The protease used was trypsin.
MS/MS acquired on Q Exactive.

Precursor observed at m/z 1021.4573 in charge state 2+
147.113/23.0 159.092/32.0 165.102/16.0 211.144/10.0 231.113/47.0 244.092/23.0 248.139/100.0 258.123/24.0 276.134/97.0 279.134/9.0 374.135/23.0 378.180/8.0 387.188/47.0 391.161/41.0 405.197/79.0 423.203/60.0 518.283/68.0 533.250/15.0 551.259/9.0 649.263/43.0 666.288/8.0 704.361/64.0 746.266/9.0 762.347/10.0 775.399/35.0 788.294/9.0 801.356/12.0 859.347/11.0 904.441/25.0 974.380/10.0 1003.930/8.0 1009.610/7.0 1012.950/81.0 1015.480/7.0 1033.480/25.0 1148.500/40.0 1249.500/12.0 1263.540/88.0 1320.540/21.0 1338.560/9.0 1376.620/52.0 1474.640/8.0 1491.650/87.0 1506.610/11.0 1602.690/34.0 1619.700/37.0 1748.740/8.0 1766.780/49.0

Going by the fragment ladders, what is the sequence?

Given a precursor m/z of 1021.4573 and a charge of 2+, the neutral mass equals 2040.900 Da.

The y series is read from the C-terminus and starts from water plus a proton (19.018):
y1 147.113: +128.095 = K
y3 405.197: +258.084 = a mass that would fit E + E
y4 518.283: +113.086 = L/I
y5 704.361: +186.078 = W
y6 775.399: +71.038 = A
y7 904.441: +129.042 = E
y8 1033.480: +129.039 = E
y9 1148.500: +115.020 = D
y10 1263.540: +115.040 = D
y11 1376.620: +113.080 = L/I
y12 1491.650: +115.030 = D
y13 1619.700: +128.050 = Q
Going from the last y ion to the whole peptide (MH+): 422.21 = a gap, not read here

b fragments, read from the N-terminus, starting with one proton (1.007):
b2 276.134: +275.127 = tentatively F + Q, or K + M(+15.99), order unknown
b3 423.203: +147.069 = F
b4 551.259: +128.056 = Q
b5 666.288: +115.029 = D
b(n) 1338.560: +672.272 = a gap, not read here

That gives [gap 275.127]FQDLDDEEAWL[gap 258.084]K; these steps do not settle the rest. L stands for leucine or isoleucine, which have the same mass.

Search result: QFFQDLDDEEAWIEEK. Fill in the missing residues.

275.127 = QF (calculated 275.127)
258.084 = EE (calculated 258.085)
The peptide's calculated mass is 2040.895 Da.

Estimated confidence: 99%
Marked peaks:
m/z 147.11: y1+
m/z 405.20: y3+
m/z 518.28: y4+
m/z 704.36: y5+
m/z 775.40: y6+
m/z 904.44: y7+
m/z 1033.48: y8+
m/z 1148.50: y9+
m/z 1263.54: y10+
m/z 1376.62: y11+
m/z 1491.65: y12+
m/z 1619.70: y13+
m/z 276.13: b2+
m/z 423.20: b3+
m/z 551.26: b4+
m/z 666.29: b5+
m/z 1338.56: b11+
m/z 387.19: y3-H2O+
m/z 1015.48: y8-H2O+
m/z 1602.69: y13-NH3+
m/z 801.36: y13-H2O++
m/z 258.12: b2-H2O+
m/z 533.25: b4-H2O+
m/z 649.26: b5-NH3+
m/z 762.35: b6-NH3+
m/z 1249.50: b10-H2O+
m/z 1320.54: b11-H2O+
m/z 1506.61: b12-H2O+
m/z 1748.74: b14-H2O+
m/z 248.14: a2+
m/z 1012.95: p-NH3++
m/z 244.09: int(QD)
m/z 391.16: int(FQD)
m/z 159.09: immonium W